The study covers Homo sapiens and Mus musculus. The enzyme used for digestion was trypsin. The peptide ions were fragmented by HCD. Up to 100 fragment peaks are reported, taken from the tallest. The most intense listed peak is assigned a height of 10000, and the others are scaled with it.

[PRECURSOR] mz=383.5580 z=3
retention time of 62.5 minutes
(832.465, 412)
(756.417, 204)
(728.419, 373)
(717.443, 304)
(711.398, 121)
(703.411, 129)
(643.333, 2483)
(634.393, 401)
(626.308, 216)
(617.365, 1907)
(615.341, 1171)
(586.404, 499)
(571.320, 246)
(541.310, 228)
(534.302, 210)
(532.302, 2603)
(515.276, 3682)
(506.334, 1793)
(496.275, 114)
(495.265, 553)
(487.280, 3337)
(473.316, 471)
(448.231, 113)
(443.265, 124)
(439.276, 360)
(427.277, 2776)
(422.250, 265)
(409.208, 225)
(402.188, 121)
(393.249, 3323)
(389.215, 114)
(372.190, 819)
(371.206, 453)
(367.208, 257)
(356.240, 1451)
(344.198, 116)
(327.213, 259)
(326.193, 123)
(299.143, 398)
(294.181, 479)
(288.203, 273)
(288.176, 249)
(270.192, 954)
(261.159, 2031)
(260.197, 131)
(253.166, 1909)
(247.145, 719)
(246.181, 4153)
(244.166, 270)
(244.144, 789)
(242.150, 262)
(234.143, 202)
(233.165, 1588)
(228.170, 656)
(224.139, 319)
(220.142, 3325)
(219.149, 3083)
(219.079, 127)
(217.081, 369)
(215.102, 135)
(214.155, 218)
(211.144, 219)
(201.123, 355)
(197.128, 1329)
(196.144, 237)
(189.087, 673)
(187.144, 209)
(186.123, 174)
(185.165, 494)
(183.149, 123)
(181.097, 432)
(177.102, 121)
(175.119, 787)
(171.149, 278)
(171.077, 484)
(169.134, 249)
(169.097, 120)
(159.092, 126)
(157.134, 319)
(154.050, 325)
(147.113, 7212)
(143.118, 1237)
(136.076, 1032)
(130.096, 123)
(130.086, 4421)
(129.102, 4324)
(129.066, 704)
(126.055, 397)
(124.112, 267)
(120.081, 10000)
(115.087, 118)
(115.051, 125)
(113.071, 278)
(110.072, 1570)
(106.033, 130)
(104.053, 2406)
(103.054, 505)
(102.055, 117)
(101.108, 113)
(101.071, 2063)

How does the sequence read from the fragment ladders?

Precursor at m/z 383.5580 and 3+, hence neutral mass 1147.652 Da.

y series, C-terminal end first, starting from the mass of water plus a proton (19.018):
y1 147.113: +128.095 = K
y2 246.181: +99.068 = V
y3 393.249: +147.068 = F
y4 506.334: +113.085 = L/I
y5 634.393: +128.059 = Q
Remainder from the last y ion to MH+: 514.27 = a gap that this step does not resolve

From a start of one proton (1.007), the b ions read from the N-terminal end:
b2 270.192: +269.185 = possibly L/I + R
b3 327.213: +57.021 = G
b5 515.276: +188.063 = possibly G + M, or S + T
b6 643.333: +128.057 = Q
b7 756.417: +113.084 = L/I
Step from the final b ion to the whole peptide (MH+ - H2O): 374.23 = a gap that this step does not resolve

Result: <gap 269.185>G<gap 188.063>QLFVK, incomplete where a mass is shown. L stands for leucine or isoleucine, which have the same mass.

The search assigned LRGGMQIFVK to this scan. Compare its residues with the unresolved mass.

- LR: calculated 269.185, observed 269.185
- GM: calculated 188.062, observed 188.063
The whole peptide comes to 1147.654 Da, against 1147.652 measured.

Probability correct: 0.99
Assigned peaks:
m/z 101.071: immonium Q
m/z 101.108: immonium K
m/z 104.053: immonium M
m/z 115.051: int(GG)
m/z 120.081: immonium F
m/z 129.102: y1-H2O
m/z 130.086: y1-NH3
m/z 147.113: y1
m/z 197.128: y3++
m/z 214.155: int(QI-CO)
m/z 219.149: int(FV-CO)
m/z 228.170: y2-H2O
m/z 233.165: int(IF-CO)
m/z 242.150: int(QI)
m/z 246.181: y2
m/z 247.145: int(FV)
m/z 253.166: b2-NH3
m/z 261.159: int(IF)
m/z 270.192: b2
m/z 327.213: b3
m/z 367.208: b4-NH3
m/z 389.215: int(QIF)
m/z 393.249: y3
m/z 402.188: int(RGGM)
m/z 487.280: a5
m/z 506.334: y4
m/z 515.276: b5
m/z 615.341: a6
m/z 617.365: y5-NH3
m/z 626.308: b6-NH3
m/z 634.393: y5
m/z 643.333: b6
m/z 728.419: a7
m/z 756.417: b7